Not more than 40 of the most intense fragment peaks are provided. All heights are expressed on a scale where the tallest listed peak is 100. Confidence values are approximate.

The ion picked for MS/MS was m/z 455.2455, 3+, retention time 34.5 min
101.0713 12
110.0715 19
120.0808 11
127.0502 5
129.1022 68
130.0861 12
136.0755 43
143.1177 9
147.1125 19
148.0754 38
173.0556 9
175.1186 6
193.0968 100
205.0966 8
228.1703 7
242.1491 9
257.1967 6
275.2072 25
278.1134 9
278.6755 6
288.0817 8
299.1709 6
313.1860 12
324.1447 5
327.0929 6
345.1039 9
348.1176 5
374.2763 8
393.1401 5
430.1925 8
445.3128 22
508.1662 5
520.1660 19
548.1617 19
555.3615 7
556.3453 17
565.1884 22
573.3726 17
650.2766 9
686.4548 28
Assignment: [Carbamidomethyl]-YGDDGILQAVKK - favoured, 75%
Ion assignments: y(1) at 147.1125 | y(2) at 275.2072 | y(3) at 374.2763 | y(4) at 445.3128 | y(5) at 573.3726 | y(6) at 686.4548 | b(2) at 278.1134 | b(3) at 393.1401 | b(4) at 508.1662 | b(5) at 565.1884 | y(1)-H2O at 129.1022 | y(1)-NH3 at 130.0861 | y(2)-H2O at 257.1967 | y(5)-NH3 at 556.3453 | y(5)-NH3^2 at 278.6755 | a(1) at 193.0968 | int(GD) at 173.0556 | int(VK) at 228.1703 | int(LQ) at 242.1491 | int(GDD) at 288.0817 | int(QAV) at 299.1709 | int(LQA) at 313.1860 | int(GDDG) at 345.1039 | immonium Q at 101.0713 | immonium Y at 136.0755

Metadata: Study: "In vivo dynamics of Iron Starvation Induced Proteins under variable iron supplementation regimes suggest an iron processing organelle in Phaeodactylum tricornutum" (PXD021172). Origin (species): Phaeodactylum tricornutum. Sample conditions: material: cells. The enzyme used for digestion was trypsin. Instrument for these spectra: Q Exactive Plus.